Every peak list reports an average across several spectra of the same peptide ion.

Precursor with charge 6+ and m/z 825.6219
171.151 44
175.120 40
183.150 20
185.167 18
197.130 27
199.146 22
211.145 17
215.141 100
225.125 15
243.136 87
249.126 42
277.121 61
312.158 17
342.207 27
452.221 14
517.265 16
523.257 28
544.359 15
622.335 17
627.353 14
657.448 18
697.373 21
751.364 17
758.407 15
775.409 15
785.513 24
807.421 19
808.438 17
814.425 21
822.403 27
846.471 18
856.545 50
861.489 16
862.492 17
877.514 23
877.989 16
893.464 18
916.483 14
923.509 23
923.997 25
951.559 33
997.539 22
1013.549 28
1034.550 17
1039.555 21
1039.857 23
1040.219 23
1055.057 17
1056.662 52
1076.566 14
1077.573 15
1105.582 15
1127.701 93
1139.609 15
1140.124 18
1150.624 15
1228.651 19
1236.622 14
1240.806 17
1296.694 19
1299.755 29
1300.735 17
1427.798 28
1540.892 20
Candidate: ELVLGVVSHN(deam)FRPEFINRIDEVVVFHPLGEQHIASIAQIQLKR
Match confidence: 0.45
Other contenders: ELVLGVVSHNFRPEFIN(deam)RIDEVVVFHPLGEQHIASIAQIQLKR [0.45]
The doubt is over which residue is modified.
Protein match: Chaperone protein ClpB (clpB, P63284)
Protein's organism: Escherichia coli
Explained peaks (best match):
  175.120 y1
  544.359 y4
  657.448 y5
  785.513 y6
  856.545 y7
  1056.662 y9
  1127.701 y10
  1240.806 y11
  846.471 y15^2
  951.559 y17^2
  1300.735 y33^3
  243.136 b2
  342.207 b3
  1055.057 b18^2
  1105.582 b29^3
  225.125 b2-H2O
  215.141 a2

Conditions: Origin (species): Escherichia coli. Fragmentation | HCD.